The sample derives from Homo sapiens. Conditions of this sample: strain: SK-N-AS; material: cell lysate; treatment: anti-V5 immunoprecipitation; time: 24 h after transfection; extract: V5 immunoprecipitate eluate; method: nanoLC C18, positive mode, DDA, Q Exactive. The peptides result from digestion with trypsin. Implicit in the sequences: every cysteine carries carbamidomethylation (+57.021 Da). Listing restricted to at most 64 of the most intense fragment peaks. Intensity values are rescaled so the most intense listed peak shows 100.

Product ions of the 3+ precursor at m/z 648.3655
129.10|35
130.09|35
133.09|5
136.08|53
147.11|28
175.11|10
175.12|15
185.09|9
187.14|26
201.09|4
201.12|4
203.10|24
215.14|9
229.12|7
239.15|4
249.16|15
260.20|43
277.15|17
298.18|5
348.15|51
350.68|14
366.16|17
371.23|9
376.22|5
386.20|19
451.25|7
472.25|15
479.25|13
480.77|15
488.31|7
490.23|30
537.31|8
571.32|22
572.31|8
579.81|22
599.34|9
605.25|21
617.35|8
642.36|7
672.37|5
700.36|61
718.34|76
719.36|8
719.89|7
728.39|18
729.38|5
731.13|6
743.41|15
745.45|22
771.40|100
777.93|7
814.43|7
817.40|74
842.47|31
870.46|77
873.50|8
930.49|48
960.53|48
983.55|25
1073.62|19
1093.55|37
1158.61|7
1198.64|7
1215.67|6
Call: RVSEVEAVLSQKEVELK - 0.99
Molecular formula: C84H147N23O29
Calculated mass: 1942.0735 Da
Precursor mass error: +0.6 ppm
Explained intensity: 53%
Cleavages seen: 13 of 16
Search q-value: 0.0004
Protein match: Citron Rho-interacting kinase (CIT, O14578)
Location: 478-494
Protein's organism: Homo sapiens
Order taken from the database: R1-E4
Ion assignments: y1-H2O+ = 129.10, y1-NH3+ = 130.09, y1+ = 147.11, internal-EA = 201.09, internal-LS = 201.12, internal-EV = 229.12, b2-NH3+ = 239.15, y2+ = 260.20, b6++ = 350.68, y3-H2O+ = 371.23, b7++ = 386.20, b4+ = 472.25, y8++ = 480.77, y4+ = 488.31, y9++ = 537.31, b5+ = 571.32, y5-H2O+ = 599.34, y5+ = 617.35, precursor-H2O+++ = 642.36, b6+ = 700.36, b13++ = 728.39, a7+ = 743.41, y6+ = 745.45, b7+ = 771.40, b14++ = 777.93, a8+ = 842.47, b8+ = 870.46, y7+ = 873.50, y8+ = 960.53, b9+ = 983.55, y9+ = 1073.62, b11+ = 1198.64